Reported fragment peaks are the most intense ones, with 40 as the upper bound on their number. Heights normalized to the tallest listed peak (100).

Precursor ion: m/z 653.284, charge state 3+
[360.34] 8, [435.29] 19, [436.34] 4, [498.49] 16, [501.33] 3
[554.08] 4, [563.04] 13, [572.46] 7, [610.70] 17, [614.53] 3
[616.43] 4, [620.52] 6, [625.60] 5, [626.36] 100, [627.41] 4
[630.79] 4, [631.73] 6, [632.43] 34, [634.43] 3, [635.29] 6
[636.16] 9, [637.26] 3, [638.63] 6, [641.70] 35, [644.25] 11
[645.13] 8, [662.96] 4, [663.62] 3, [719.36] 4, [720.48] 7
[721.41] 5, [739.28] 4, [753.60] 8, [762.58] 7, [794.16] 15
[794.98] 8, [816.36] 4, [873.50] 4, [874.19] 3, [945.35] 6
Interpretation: EGGKFDAEEFEM(ox)HPYR
How sure: 99%
Mods: oxidation on M12 | Calculated mass: 1956.8312 Da | Share of listed intensity explained: 30% | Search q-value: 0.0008 | Protein's organism: Magallana gigas
Matched peaks:
[360.34] 8 "none", [435.29] 19 "y3", [436.34] 4 "y3 isotope", [498.49] 16 "y7++", [501.33] 3 "b5-H2O"
[554.08] 4 "none", [563.04] 13 "y8++", [572.46] 7 "none", [610.70] 17 "y15+++", [614.53] 3 "none"
[616.43] 4 "none", [620.52] 6 "none", [625.60] 5 "none", [626.36] 100 "none", [627.41] 4 "none"
[630.79] 4 "none", [631.73] 6 "none", [632.43] 34 "none", [634.43] 3 "b6", [635.29] 6 "none"
[636.16] 9 "none", [637.26] 3 "none", [638.63] 6 "none", [641.70] 35 "none", [644.25] 11 "none"
[645.13] 8 "none", [662.96] 4 "y10++", [663.62] 3 "none", [719.36] 4 "y5", [720.48] 7 "y11++"
[721.41] 5 "none", [739.28] 4 "none", [753.60] 8 "b13-H2O++", [762.58] 7 "none", [794.16] 15 "y12++"
[794.98] 8 "none", [816.36] 4 "b8-H2O", [873.50] 4 "none", [874.19] 3 "none", [945.35] 6 "b9-H2O"

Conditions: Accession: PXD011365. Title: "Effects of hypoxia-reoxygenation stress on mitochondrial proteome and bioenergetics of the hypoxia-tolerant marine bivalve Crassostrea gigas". The origin of the sample is Magallana gigas. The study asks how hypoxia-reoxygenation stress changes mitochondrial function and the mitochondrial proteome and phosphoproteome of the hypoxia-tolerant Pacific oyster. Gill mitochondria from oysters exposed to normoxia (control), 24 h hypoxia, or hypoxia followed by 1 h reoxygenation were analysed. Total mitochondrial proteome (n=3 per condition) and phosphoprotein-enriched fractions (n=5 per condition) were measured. Sample details: material: gill mitochondria. Proteins were subjected to digestion with trypsin. The spectra were recorded with CID fragmentation. Fragments were measured at unit resolution, so match them within 0.5 m/z.